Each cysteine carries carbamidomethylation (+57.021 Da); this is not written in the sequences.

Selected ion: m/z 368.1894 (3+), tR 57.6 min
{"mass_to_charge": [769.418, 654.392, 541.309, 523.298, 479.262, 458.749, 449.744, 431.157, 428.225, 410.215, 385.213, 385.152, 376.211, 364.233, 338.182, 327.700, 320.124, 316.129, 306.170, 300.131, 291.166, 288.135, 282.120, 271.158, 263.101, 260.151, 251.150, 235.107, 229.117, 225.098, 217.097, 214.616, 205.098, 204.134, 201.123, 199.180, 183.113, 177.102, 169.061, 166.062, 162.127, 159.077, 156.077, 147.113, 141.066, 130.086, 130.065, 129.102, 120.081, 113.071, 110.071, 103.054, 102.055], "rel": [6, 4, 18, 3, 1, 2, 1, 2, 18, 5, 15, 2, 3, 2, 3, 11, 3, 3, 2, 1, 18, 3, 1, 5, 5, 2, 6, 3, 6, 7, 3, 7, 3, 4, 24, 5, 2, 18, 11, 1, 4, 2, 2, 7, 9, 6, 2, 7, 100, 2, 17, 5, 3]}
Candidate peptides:
* EGFDLLHSGK (prob. 0.99)
Elemental formula: C49H75N13O16 | Theoretical neutral mass: 1101.5455 Da | Mass error: +0.8 ppm | Bond coverage: 8 of 9 | Precursor neutral mass: 1101.546 Da | Residues the ladder does not order: E1-G2
Interpreted peaks:
ion	m/z
a1	102.055
Imm-H	110.071
Imm-F	120.081
y1-H2O	129.102
y1-NH3	130.086
y1	147.113
a2	159.077
b2-H2O	169.061
internal GF-CO	177.102
internal DL-CO	201.123
y2	204.134
internal GF	205.098
y4++	214.616
internal HS	225.098
internal DL	229.117
internal FD-CO	235.107
internal LH	251.150
internal FD	263.101
y5++	271.158
internal HSG	282.120
y3	291.166
y8+++	306.170
b3-H2O	316.129
internal GFD	320.124
y6++	327.700
internal LHS	338.182
internal LLH	364.233
y7-H2O++	376.211
y7++	385.213
y4-H2O	410.215
y4	428.225
b4-H2O	431.157
y8-H2O++	449.744
y8++	458.749
internal DLLH	479.262
y5-H2O	523.298
y5	541.309
y6	654.392
y7	769.418

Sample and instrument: Species sampled: Homo sapiens. Which fragmentation method? HCD.